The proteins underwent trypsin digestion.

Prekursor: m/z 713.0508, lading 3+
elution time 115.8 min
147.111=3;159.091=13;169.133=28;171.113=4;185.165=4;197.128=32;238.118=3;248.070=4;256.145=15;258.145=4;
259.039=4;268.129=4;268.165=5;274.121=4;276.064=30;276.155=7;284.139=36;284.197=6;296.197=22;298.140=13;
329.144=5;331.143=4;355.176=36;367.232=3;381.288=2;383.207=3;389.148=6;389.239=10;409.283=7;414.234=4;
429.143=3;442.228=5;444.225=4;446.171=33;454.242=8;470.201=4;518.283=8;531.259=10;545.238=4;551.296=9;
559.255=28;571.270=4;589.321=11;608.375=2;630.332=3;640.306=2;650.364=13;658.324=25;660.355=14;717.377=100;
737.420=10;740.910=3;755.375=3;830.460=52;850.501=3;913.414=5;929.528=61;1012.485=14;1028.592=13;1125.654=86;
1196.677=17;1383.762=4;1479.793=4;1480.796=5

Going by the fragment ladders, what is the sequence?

For the precursor at m/z 713.0508 in charge state 3+, the neutral mass is 2136.131 Da.

From a start of water plus a proton (19.018), the y ions read from the C-terminal end:
y1 147.111: +128.093 = K
y2 276.155: +129.044 = E
y3 389.239: +113.084 = L/I
y4 518.283: +129.044 = E
y5 589.321: +71.038 = A
y6 660.355: +71.034 = A
y7 717.377: +57.022 = G
y8 830.460: +113.083 = L/I
y9 929.528: +99.068 = V
y10 1028.592: +99.064 = V
y11 1125.654: +97.062 = P
y12 1196.677: +71.023 = A
y14 1479.793: +283.116 = maybe P + W; order not shown
From the final y ion to the whole peptide (MH+): 657.34 = residues left unassigned

The b ladder begins at 1.007 (a proton) and is read from the N-terminus:
b2 276.064: +275.057 = maybe C(+57.02) + D; order not shown
b3 389.148: +113.084 = L/I
b4 446.171: +57.023 = G
b5 559.255: +113.084 = L/I
b6 658.324: +99.069 = V
b7 755.375: +97.051 = P
b9 1012.485: +257.110 = maybe A + W, or E + Q; order not shown

Joining the ladders at b 755.375 and y 1196.677: 186.09 = W

These singly charged ions give only part of the sequence: [gap 275.057]LGLVPWAPVVLGAAELEK. Read L as L or I.

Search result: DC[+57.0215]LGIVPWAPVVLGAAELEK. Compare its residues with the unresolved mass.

The gap of 275.057 is DC[+57.0215], calculated 275.058.
Peptide mass: 2136.129 Da (calculated).

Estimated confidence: 0.99
Annotation: 717.377 -> y7, 1125.654 -> y11, 929.528 -> y9, 830.460 -> y8, 355.176 -> int. PWA, 284.139 -> int. PW, 446.171 -> b4, 197.128 -> int. VP, 276.064 -> b2, 169.133 -> int. VP-CO, 559.255 -> b5, 658.324 -> b6, 296.197 -> int. PVV, 1196.677 -> y12, 256.145 -> int. PW-CO, 1012.485 -> b9, 660.355 -> y6, 1028.592 -> y10, 650.364 -> int. PWAPVV, 159.091 -> imm. W, 589.321 -> y5, 531.259 -> a5, 389.239 -> y3, 551.296 -> int. PWAPV, 454.242 -> int. VPWA, 518.283 -> y4, 276.155 -> y2, 409.283 -> int. PVVL, 389.148 -> b3, 284.197 -> int. LGI, 329.144 -> int. GAAE, 1480.796 -> y14+i, 268.165 -> int. APV, 331.143 -> int. C[+57.0215]LG, 444.225 -> int. C[+57.0215]LGI, 274.121 -> int. C[+57.0215]L, 248.070 -> a2, 258.145 -> y2-H2O, 171.113 -> int. LG, 1479.793 -> y14, 367.232 -> int. GIVP, 755.375 -> b7, 383.207 -> int. VPW, 147.111 -> y1, 640.306 -> b6-H2O